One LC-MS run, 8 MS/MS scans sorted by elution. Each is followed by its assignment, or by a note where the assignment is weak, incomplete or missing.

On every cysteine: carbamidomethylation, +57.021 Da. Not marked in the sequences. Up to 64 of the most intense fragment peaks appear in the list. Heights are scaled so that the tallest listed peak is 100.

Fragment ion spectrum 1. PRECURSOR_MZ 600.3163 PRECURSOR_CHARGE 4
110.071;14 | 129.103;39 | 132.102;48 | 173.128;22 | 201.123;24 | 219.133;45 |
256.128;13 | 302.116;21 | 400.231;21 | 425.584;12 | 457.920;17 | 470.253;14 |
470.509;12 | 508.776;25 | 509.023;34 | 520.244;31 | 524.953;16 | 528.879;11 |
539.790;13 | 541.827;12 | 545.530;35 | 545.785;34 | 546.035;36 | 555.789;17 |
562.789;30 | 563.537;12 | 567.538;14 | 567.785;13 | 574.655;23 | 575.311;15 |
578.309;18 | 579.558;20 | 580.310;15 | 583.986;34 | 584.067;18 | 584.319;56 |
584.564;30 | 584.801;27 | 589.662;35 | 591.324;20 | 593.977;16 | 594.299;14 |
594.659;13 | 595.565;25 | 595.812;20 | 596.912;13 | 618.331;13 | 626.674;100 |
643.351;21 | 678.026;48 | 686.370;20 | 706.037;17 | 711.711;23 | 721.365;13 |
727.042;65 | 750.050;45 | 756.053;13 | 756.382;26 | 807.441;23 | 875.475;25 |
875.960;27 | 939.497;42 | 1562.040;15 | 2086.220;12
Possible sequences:
#1 RKDKDKKNRSDIGAHQPGM[+15.9949]SL selected as M+1 (likely, 70%)
#2 RKDKDKKNRSDIGAHQP[+15.9949]GMSL selected as M+1 (long shot, 20%)
Source protein: Septin-8 (SEPTIN8, Q92599)
Organism: Homo sapiens
Neutral mass: 2397.236 Da (M+1 peak)
Annotated peaks, assuming the first: 132.102 is y1 +L; 219.133 is y2 +S; 520.244 is y5 +PGM[+15.9949]; 400.231 is b3 +RKD; 643.351 is b5 +KD; 686.370 is b11++; 457.920 is b11+++; 875.475 is b15++; 583.986 is b15+++; 939.497 is b16++ +Q; 626.674 is b16+++; 678.026 is b18+++ +PG; 727.042 is b19+++ +M[+15.9949]; 756.053 is b20+++ +S; 201.123 is y2-H2O; 721.365 is y7-CH4SO; 584.067 is p-CH4SO++++; 595.565 is p-H2O++++; 595.812 is p-NH3++++; 302.116 is internal PGM[+15.9949]; 110.071 is Imm-H; 584.319 is p-CH4SO++++ isotope; 584.564 is p-CH4SO++++ 2nd isotope; 756.382 is b20+++ isotope

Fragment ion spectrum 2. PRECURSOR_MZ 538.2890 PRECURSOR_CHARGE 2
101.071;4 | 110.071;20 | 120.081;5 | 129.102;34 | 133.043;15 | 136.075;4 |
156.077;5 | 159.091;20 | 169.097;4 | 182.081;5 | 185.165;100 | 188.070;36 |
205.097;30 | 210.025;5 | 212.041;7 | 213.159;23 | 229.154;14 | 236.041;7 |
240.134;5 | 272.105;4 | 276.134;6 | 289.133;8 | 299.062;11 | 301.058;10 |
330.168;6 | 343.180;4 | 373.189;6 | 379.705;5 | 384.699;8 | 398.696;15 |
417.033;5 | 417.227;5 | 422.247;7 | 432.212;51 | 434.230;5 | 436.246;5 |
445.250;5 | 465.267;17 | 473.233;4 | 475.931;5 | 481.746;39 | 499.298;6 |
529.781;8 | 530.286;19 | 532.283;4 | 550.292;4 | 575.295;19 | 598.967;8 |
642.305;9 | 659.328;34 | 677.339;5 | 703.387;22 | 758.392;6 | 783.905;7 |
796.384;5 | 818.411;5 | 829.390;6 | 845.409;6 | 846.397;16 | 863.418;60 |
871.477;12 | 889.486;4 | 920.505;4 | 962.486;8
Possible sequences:
#1 LVCKKNGAW (near certain, 99%)
PTMs: only the fixed ones
Theoretical neutral mass: 1074.5644 Da
Source protein: Chymotrypsinogen A (P00766)
Organism: Bos taurus
Neutral mass: 1074.563 Da
Peptide ends: one end was not made by the enzyme
Residues the ladder does not order: K5-G7
Annotated peaks: 205.097 is y1 +W; 276.134 is y2 +A; 575.295 is y5 +KNG; 703.387 is y6 +K; 863.418 is y7 +C; 432.212 is y7++; 962.486 is y8 +V; 481.746 is y8++; 213.159 is b2 +LV; 373.189 is b3 +C; 871.477 is b8; 436.246 is b8++; 846.397 is y7-NH3; 473.233 is y8-NH3++; 185.165 is a2; 529.781 is p-NH3++; 289.133 is internal CK; 417.227 is internal CKK; 133.043 is Imm-C(cam); 159.091 is Imm-W

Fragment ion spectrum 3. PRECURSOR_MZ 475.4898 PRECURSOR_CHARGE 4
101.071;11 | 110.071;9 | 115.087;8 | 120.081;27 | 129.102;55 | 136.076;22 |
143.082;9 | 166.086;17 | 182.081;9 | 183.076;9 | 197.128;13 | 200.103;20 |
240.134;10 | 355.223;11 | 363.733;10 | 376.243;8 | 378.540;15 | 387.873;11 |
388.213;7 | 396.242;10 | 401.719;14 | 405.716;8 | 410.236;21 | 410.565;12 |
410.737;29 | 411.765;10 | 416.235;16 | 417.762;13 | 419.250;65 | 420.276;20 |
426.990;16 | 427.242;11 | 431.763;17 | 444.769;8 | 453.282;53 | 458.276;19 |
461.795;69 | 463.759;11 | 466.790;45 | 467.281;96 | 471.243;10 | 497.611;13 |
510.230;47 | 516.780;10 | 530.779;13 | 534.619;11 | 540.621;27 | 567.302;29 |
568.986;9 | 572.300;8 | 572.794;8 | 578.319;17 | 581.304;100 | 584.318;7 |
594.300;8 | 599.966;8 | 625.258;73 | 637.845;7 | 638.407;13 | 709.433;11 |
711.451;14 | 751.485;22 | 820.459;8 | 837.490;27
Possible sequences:
#1 TTRPKREYEIDGRDY (very likely, 90%)
PTMs: none
Theoretical neutral mass: 1897.9282 Da
Source protein: Disks large homolog 4 (DLG4, P78352)
Organism: Homo sapiens
Neutral mass: 1897.930 Da
Peptide ends: one end was not made by the enzyme
Residues the ladder does not order: T2-Y8, G12-D14
Annotated peaks: 182.081 is y1 +Y; 510.230 is y4 +GRD; 625.258 is y5 +D; 599.966 is y14+++; 516.780 is b8++; 581.304 is b9++ +E; 387.873 is b9+++; 637.845 is b10++ +I; 572.300 is b9-H2O++; 572.794 is b9-NH3++; 136.076 is Imm-Y

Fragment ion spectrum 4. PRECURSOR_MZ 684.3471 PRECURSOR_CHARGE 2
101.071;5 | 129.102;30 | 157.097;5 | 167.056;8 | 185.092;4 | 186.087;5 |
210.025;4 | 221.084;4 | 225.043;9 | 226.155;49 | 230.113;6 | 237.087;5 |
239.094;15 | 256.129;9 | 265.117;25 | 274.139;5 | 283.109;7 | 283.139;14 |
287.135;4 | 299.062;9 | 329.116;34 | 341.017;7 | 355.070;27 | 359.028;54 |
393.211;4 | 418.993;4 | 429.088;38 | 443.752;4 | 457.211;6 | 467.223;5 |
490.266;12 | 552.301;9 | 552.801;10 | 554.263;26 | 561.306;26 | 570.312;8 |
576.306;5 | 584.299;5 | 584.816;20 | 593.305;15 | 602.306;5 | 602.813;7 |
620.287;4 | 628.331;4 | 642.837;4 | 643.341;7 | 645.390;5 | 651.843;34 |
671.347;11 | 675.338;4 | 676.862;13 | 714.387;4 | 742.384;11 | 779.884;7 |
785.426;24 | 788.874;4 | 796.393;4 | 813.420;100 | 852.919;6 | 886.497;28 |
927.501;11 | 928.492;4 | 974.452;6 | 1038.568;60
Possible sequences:
#1 ANTLRDAAPKM[+15.9949]Y selected as M+1 (near certain, 99%)
PTMs: oxidation on M11
Theoretical neutral mass: 1365.6711 Da
Source protein: Solute carrier family 25 member 3 (SLC25A3, Q00325)
Organism: Homo sapiens
Neutral mass: 1366.680 Da (M+1 peak)
Residues the ladder does not order: A1-N2, L4-D6
Annotated peaks: 329.116 is y2 +M[+15.9949]Y; 457.211 is y3 +K; 554.263 is y4 +P; 186.087 is b2 +AN; 287.135 is b3 +T; 671.347 is b6 +LRD; 742.384 is b7 +A; 813.420 is b8 +A; 1038.568 is b10 +PK; 593.305 is b11++ +M[+15.9949]; 265.117 is y2-CH4SO; 393.211 is y3-CH4SO; 490.266 is y4-CH4SO; 561.306 is y5-CH4SO; 796.393 is b8-NH3; 584.299 is b11-H2O++; 714.387 is a7; 785.426 is a8; 651.843 is p-CH4SO++

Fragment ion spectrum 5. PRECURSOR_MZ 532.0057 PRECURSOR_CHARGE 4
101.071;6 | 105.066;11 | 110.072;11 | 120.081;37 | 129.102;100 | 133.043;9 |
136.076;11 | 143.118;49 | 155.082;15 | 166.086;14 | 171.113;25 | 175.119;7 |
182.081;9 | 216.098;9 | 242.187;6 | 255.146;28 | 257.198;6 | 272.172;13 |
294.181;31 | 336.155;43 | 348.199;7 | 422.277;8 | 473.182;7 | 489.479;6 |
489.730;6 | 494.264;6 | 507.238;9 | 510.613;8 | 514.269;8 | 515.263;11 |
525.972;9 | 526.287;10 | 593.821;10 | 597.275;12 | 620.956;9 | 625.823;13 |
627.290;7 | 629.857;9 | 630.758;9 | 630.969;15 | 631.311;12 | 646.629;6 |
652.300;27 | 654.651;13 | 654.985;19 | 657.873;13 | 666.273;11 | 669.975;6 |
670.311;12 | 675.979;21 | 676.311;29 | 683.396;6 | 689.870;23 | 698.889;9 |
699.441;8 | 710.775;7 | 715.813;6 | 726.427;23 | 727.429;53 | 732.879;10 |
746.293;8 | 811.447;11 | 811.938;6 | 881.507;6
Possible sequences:
#1 VASCM[+15.9949]HRQETVDCLKKF (very likely, 90%)
PTMs: oxidation on M5
Theoretical neutral mass: 2123.9915 Da
Source protein: Calcium/calmodulin-dependent protein kinase type II subunit alpha (CAMK2A, Q9UQM7)
Organism: Homo sapiens
Neutral mass: 2123.994 Da
Peptide ends: one end was not made by the enzyme
Residues the ladder does not order: S3-D12, C13-L14
Annotated peaks: 166.086 is y1 +F; 294.181 is y2 +K; 422.277 is y3 +K; 348.199 is y5++ +CL; 652.300 is y15+++; 489.479 is y15++++; 675.979 is y16+++ +A; 507.238 is y16++++; 171.113 is b2 +VA; 715.813 is b12++; 143.118 is a2; 101.071 is Imm-Q; 110.072 is Imm-H; 120.081 is Imm-F; 133.043 is Imm-C(cam); 489.730 is y15++++ isotope; 676.311 is y16+++ isotope

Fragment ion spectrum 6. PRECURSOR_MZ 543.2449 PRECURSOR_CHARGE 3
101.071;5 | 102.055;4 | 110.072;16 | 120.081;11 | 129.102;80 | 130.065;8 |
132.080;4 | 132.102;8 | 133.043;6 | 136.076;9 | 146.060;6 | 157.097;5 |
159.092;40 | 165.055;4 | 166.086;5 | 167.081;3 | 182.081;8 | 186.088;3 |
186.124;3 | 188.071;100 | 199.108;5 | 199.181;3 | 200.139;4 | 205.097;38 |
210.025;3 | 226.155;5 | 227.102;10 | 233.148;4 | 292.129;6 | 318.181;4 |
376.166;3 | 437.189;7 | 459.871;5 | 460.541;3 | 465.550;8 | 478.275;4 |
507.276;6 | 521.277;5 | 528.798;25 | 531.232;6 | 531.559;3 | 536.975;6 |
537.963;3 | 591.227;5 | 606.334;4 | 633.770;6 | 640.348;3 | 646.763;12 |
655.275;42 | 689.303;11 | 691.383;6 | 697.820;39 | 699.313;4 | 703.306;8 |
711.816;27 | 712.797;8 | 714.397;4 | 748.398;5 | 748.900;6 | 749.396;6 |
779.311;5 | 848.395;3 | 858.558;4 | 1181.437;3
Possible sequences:
#1 KCSKCDMRENLW selected as M+1 (very likely, 90%)
PTMs: only the fixed ones
Theoretical neutral mass: 1625.7113 Da
Source protein: Ubiquitin carboxyl-terminal hydrolase 5 (USP5, P45974)
Organism: Homo sapiens
Neutral mass: 1626.713 Da (M+1 peak)
Residues the ladder does not order: K1-S3, K4-D6, M7-N10
Annotated peaks: 205.097 is y1 +W; 318.181 is y2 +L; 376.166 is b3 +KCS; 779.311 is b6 +KCD; 655.275 is b10++; 711.816 is b11++ +L; 646.763 is b10-NH3++; 703.306 is b11-NH3++; 531.232 is internal MREN; 102.055 is Imm-E; 133.043 is Imm-C(cam); 159.092 is Imm-W

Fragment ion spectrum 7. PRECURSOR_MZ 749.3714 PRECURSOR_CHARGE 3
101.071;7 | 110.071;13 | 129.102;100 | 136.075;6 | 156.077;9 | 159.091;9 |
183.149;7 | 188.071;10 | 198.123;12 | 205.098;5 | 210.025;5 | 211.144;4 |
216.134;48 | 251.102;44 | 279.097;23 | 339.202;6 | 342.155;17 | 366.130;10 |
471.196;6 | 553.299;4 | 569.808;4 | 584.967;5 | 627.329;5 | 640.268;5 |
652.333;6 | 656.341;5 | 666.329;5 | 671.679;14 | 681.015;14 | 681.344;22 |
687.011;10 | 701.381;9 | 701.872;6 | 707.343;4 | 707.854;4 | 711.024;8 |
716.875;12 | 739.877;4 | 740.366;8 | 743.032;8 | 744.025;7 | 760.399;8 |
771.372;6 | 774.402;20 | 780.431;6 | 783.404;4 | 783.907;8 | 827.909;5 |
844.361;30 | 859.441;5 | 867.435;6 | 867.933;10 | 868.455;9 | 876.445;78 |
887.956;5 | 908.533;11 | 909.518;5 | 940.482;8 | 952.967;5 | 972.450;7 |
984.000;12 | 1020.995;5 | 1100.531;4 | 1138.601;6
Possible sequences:
#1 DYSKPIQGQQKKPFEEHW selected as M+1 (near certain, 99%)
PTMs: none
Theoretical neutral mass: 2244.0964 Da
Source protein: Succinate dehydrogenase [ubiquinone] flavoprotein subunit, mitochondrial (SDHA, P31040)
Organism: Homo sapiens
Neutral mass: 2245.092 Da (M+1 peak)
Residues the ladder does not order: D1-Y2, G8-Q10, P13-E15
Annotated peaks: 205.098 is y1 +W; 342.155 is y2 +H; 471.196 is y3 +E; 844.361 is y6 +PFE; 972.450 is y7 +K; 1100.531 is y8 +K; 707.343 is y11++ +GQQ; 771.372 is y12++ +Q; 827.909 is y13++ +I; 876.445 is y14++ +P; 940.482 is y15++ +K; 627.329 is y15+++; 984.000 is y16++ +S; 656.341 is y16+++; 279.097 is b2 +DY; 366.130 is b3 +S; 701.381 is b12++; 887.956 is b15++ +PFE; 1020.995 is b17++ +EH; 867.435 is y14-H2O++; 867.933 is y14-NH3++; 251.102 is a2; 743.032 is p-H2O+++; 183.149 is internal PI-CO; 198.123 is internal SK-H2O; 211.144 is internal PI; 216.134 is internal SK; 339.202 is internal PIQ; 640.268 is internal PFEEH; 101.071 is Imm-Q; 110.071 is Imm-H; 136.075 is Imm-Y; 159.091 is Imm-W

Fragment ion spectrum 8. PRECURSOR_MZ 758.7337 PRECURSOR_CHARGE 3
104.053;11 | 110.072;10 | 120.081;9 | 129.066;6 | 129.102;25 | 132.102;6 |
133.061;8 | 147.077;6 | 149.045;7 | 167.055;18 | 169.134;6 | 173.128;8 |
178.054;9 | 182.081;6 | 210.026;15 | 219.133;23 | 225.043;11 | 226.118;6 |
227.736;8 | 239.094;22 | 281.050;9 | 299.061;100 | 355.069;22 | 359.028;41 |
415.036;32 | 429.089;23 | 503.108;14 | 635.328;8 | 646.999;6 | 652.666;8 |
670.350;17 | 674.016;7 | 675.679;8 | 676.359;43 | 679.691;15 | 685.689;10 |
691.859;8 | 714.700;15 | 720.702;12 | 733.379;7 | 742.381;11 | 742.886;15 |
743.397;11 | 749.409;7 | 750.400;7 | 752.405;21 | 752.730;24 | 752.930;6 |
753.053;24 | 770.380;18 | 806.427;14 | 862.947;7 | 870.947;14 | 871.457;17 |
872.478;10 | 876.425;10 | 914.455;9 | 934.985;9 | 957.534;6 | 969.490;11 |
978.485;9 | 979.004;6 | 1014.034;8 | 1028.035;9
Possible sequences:
#1 RQEQIDNQTRITKEAGSVSL selected as M+1 (near certain, 99%)
PTMs: none
Theoretical neutral mass: 2272.1771 Da
Source protein: Spectrin alpha chain, non-erythrocytic 1 (SPTAN1, Q13813)
Organism: Homo sapiens
Neutral mass: 2273.179 Da (M+1 peak)
Residues the ladder does not order: R1-D6, N7-R10, A15-G16
Annotated peaks: 132.102 is y1 +L; 219.133 is y2 +S; 752.405 is y14++; 770.380 is b6; 635.328 is b10++; 691.859 is b11++ +I; 742.381 is b12++ +T; 806.427 is b13++ +K; 870.947 is b14++ +E; 934.985 is b16++ +AG; 978.485 is b17++ +S; 1028.035 is b18++ +V; 743.397 is y14-H2O++; 733.379 is b12-H2O++; 969.490 is b17-H2O++; 752.730 is p-NH3+++; 742.886 is b12++ isotope; 871.457 is b14++ isotope

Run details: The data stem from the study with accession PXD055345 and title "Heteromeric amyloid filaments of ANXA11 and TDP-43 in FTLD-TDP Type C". Origin (species): Homo sapiens. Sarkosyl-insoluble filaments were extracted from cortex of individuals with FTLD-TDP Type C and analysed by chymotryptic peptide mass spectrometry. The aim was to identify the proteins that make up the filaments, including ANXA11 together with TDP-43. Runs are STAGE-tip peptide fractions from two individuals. Conditions of this sample: material: prefrontal cortex, sarkosyl-insoluble filament extract; clinical group: FTLD-TDP type C; extract: sarkosyl-insoluble, chymotrypsin digest; fraction: 4. The sample was digested using chymotrypsin. Note that the data were acquired on Q Exactive Plus with HCD fragmentation.